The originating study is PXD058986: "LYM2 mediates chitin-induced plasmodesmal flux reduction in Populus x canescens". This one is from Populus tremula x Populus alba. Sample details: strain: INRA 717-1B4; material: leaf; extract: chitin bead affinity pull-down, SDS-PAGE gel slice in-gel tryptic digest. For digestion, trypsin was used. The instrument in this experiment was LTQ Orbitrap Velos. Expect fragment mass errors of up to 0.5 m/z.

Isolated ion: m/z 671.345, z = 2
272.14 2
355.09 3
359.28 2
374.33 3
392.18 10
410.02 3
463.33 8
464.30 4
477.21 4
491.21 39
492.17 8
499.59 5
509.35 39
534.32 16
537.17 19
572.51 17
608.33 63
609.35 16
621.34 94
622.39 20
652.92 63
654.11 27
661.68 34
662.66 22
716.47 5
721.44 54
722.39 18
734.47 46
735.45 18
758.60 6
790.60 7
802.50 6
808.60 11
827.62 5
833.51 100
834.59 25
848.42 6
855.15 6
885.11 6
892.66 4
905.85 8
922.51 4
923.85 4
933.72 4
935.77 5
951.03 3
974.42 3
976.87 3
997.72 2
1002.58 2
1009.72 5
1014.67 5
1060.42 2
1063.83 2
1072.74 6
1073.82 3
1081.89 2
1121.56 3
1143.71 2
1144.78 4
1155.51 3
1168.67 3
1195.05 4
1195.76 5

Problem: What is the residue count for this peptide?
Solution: Residue count: 12.

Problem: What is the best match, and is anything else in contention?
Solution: [-17.0265]-QPNSVVISC[+57.0215]NLK
Match confidence: firm, 99%

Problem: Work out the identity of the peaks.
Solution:
374.33  y3
392.18  b4-H2O
491.21  b5-H2O
509.35  b5
534.32  y4
608.33  b6
609.35  b6 iso1
621.34  y5
622.39  y5 iso1
716.47  y6-H2O
721.44  b7
722.39  b7 iso1
734.47  y6
735.45  y6 iso1
790.60  b8-H2O
808.60  b8
833.51  y7
834.59  y7 iso1
1002.58  y9-NH3
1195.76  b11